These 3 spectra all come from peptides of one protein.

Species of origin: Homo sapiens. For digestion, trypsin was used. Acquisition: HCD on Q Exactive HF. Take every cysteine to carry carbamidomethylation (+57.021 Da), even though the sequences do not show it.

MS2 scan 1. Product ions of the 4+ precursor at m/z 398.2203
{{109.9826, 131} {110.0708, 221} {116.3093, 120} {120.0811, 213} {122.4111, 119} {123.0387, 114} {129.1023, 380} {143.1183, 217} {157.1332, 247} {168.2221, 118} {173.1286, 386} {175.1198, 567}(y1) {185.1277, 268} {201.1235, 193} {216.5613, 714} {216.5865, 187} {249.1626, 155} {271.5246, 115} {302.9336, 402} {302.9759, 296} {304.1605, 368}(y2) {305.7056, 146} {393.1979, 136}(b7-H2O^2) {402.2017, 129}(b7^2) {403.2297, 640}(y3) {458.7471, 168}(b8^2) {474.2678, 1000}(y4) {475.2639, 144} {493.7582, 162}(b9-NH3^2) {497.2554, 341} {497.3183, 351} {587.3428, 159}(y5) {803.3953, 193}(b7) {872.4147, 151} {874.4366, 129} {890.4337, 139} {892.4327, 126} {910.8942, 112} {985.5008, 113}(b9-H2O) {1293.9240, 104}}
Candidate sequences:
1. RKQSSSEISLAVER: 99%

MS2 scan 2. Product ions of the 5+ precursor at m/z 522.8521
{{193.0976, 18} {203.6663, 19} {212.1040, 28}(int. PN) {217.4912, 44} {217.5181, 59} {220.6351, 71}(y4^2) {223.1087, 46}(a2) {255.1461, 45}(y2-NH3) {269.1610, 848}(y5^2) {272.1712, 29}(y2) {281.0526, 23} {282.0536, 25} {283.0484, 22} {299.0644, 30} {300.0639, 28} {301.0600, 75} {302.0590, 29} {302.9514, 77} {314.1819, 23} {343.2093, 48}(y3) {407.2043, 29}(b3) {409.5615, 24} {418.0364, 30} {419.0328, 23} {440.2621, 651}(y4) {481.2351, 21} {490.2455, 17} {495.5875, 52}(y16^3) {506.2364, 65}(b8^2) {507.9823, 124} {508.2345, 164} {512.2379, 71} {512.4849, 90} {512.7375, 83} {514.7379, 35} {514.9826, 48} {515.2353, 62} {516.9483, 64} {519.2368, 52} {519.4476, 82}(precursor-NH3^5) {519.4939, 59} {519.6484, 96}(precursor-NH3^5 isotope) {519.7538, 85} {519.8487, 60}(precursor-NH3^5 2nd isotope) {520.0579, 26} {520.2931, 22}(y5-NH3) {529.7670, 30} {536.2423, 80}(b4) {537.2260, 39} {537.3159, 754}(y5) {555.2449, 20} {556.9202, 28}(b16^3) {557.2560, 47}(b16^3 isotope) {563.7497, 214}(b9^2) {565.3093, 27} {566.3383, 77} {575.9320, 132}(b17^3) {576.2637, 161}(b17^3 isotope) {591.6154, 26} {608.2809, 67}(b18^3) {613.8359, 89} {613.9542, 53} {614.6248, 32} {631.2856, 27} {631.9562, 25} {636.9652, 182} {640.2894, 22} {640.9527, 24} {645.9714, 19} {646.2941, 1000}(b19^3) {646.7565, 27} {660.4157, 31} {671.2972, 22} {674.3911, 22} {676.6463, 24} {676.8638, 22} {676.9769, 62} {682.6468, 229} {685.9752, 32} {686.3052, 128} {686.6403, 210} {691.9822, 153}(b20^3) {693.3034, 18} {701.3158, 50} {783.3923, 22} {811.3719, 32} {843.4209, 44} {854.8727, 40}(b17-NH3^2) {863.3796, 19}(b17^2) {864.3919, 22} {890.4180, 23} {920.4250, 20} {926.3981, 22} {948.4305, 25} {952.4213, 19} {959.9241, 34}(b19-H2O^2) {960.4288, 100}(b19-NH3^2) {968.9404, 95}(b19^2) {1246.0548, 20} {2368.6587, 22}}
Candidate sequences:
1. SYREFRGDDGRGGGTGGPNHPPAPR: 99%

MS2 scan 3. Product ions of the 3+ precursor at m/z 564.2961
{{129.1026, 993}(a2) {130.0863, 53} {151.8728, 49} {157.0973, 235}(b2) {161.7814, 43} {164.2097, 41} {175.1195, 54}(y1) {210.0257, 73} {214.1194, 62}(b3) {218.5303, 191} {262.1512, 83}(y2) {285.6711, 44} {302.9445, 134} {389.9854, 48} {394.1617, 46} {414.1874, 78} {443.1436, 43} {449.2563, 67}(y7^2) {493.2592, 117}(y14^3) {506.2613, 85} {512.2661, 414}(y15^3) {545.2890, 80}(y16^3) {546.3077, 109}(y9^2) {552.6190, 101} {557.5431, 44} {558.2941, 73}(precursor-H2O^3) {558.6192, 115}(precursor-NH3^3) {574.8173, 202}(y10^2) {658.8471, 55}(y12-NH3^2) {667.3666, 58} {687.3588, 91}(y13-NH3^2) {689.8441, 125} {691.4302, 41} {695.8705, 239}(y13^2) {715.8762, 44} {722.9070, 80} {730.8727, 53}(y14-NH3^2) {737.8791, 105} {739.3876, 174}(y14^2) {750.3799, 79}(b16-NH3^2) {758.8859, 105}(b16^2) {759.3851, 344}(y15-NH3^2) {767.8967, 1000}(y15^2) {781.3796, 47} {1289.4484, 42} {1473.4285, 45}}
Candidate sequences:
1. GVGSGGQGPPPPRRESR: 99%

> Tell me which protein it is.
Protein PRRC2A (PRRC2A, P48634).